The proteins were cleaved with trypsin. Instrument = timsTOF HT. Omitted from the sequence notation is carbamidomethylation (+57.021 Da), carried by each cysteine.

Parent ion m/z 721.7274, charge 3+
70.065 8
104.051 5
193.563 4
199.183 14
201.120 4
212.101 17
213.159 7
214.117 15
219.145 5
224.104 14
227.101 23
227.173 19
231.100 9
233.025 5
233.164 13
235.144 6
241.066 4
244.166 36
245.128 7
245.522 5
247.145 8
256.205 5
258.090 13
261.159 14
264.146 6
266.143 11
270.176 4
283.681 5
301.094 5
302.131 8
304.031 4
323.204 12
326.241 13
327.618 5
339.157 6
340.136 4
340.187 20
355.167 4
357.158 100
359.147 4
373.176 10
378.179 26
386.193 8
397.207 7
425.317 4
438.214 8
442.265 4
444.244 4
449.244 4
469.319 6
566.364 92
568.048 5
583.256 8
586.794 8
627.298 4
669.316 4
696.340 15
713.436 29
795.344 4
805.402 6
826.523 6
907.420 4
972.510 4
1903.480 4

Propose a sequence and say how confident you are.
CPVPEIPGGPSVFIFPPKPK, firm

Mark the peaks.
70.065 immonium P | 227.101 int PE | 233.164 int FI-CO | 244.166 y2+ | 245.128 int FP | 247.145 int VF | 258.090 b2+ | 261.159 int FI | 283.681 y5++ | 340.187 int PEI | 357.158 b3+ | 397.207 int EIPG | 469.319 y4+ | 566.364 y5+ | 583.256 b5+ | 696.340 b6+ | 713.436 y6+ | 826.523 y7+ | 907.420 b9+

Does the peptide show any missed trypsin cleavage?
None present.